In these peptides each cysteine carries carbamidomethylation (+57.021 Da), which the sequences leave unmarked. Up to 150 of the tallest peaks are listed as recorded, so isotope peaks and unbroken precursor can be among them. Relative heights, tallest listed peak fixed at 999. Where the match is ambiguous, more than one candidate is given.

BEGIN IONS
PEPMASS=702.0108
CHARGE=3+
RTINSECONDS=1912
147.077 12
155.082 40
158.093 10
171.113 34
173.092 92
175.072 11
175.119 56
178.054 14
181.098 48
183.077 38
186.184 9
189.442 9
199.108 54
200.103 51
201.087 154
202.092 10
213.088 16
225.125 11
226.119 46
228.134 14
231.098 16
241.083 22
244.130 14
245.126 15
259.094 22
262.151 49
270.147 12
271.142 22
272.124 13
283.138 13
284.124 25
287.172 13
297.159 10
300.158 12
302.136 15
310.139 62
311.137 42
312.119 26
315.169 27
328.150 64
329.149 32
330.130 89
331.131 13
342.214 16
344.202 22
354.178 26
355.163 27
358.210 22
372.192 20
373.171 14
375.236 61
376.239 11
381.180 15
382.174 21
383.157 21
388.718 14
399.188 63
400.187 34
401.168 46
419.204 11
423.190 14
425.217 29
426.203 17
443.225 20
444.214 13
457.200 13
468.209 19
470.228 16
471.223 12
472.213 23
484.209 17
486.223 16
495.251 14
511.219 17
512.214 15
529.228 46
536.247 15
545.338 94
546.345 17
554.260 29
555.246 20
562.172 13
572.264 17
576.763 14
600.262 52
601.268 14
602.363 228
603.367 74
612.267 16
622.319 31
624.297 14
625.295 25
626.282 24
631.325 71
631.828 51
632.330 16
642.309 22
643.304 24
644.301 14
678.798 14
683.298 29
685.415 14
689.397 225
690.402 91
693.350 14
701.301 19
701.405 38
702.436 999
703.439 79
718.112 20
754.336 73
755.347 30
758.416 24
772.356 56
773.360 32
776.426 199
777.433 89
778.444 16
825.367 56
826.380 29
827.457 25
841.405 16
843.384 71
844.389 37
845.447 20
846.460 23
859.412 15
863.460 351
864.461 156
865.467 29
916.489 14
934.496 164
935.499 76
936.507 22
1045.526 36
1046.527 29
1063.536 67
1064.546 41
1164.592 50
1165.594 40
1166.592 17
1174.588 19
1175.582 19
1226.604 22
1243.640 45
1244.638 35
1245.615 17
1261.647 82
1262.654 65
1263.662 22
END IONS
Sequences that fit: {"AEEAQATAAPTEASSSGGILSR": 0.99}
Elemental formula: C85H142N26O36 | Error: +1.2 ppm | Cleavages seen: 18 of 21 | Protein: HIG1 domain-containing protein (FUG_LOCUS392065, A0A2H3G4D1) | Taxon: Gibberella zeae
What each peak is: y1 +R at 175.119, y2 +S at 262.151, y3 +L at 375.236, y5 +GI at 545.338, y6 +G at 602.363, y7 +S at 689.397, y8 +S at 776.426, y8^2 at 388.718, y9 +S at 863.460, y10 +A at 934.496, y11 +E at 1063.536, y12 +T at 1164.592, y13 +P at 1261.647, y13^2 at 631.325, b2 +AE at 201.087, b3 +E at 330.130, b4 +A at 401.168, b5 +Q at 529.228, b6 +A at 600.262, b8 +TA at 772.356, b9 +A at 843.384, y1-17 at 158.093, y2-17 at 245.126, y3-17 at 358.210, y8-18 at 758.416, y9-18 at 845.447, y10-18 at 916.489, y11-18 at 1045.526, y13-18 at 1243.640, y13-18^2 at 622.319, y15-18^2 at 693.350, b2-18 at 183.077, b3-18 at 312.119, b4-18 at 383.157, b5-18 at 511.219, b7-18 at 683.298, b8-18 at 754.336, b9-18 at 825.367, a2 at 173.092, a3 at 302.136, a4 at 373.171, int(SS-28) at 147.077, int(GI) at 171.113, int(SS) at 175.072, int(PT-18) at 181.098, int(PT) at 199.108, int(AQ) at 200.103, int(TE-18) at 213.088, int(ATA-18) at 226.119, int(GGI) at 228.134, int(TE) at 231.098, int(EE-18) at 241.083, int(ATA) at 244.130, int(EE) at 259.094, int(APT) at 270.147, int(AQA) at 271.142, int(PTE-18) at 310.139, int(EAQ-18) at 311.137, int(ATAA) at 315.169, int(PTE) at 328.150, int(EAQ) at 329.149, int(AQAT) at 372.192, int(APTE) at 399.188, int(EAQA) at 400.187, int(PTEAS) at 486.223, b2 13C at 202.092, b3 13C at 331.131, y3 13C at 376.239, y5 13C at 546.345, b6 13C at 601.268, y6 13C at 603.367, y13^2 13C at 631.828, y13^2 13C2 at 632.330, y7 13C at 690.402, b8 13C at 773.360, y8 13C at 777.433, b9 13C at 844.389, y9 13C at 864.461, y9 13C2 at 865.467, y10 13C at 935.499, y10 13C2 at 936.507, y11-18 13C at 1046.527, y11 13C at 1064.546, y12 13C at 1165.594, y12 13C2 at 1166.592, y13-18 13C at 1244.638, y13 13C at 1262.654, y13 13C2 at 1263.662

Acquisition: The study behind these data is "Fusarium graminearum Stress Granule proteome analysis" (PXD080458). Material from Fusarium graminearum was analysed. Sample details: extract: stress granule-enriched fraction. Proteolysis was carried out with trypsin. The data come from Q Exactive.